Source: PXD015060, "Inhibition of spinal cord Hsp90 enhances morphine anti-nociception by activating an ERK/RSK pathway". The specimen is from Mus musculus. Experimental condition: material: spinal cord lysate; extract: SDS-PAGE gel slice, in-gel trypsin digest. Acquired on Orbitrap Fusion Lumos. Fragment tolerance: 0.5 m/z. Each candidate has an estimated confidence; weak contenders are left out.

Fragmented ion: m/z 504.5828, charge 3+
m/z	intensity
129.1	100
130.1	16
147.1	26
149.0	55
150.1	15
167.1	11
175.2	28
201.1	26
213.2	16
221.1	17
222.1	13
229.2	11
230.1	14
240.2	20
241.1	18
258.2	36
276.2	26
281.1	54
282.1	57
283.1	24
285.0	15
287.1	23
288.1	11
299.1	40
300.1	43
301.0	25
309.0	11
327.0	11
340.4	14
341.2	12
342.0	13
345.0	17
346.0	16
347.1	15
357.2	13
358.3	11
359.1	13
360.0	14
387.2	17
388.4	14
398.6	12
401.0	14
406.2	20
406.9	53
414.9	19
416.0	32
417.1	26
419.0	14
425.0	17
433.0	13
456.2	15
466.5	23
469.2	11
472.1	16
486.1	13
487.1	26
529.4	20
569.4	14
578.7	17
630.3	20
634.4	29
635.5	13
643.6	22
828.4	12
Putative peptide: KPTKNM[Oxidation]ININS[Phospho]R, probability 99%
Modifications: oxidation on M6 and phosphorylation on S11 | Molecular formula: C59H107N20O22PS | Calculated monoisotopic mass: 1510.7327 Da | Mass error: -4.1 ppm | Matched intensity: 9% | Protein match: Arginine--tRNA ligase, cytoplasmic (Rars1, Q9D0I9) | Position in protein: 68-79 | Organism: Mus musculus
Fragment ions: 175.2 [y_1] | 299.1 [a_3] | 342.0 [y_2] | 398.6 [y_6^2] | 456.2 [y_3] | 569.4 [b_5 or y_4]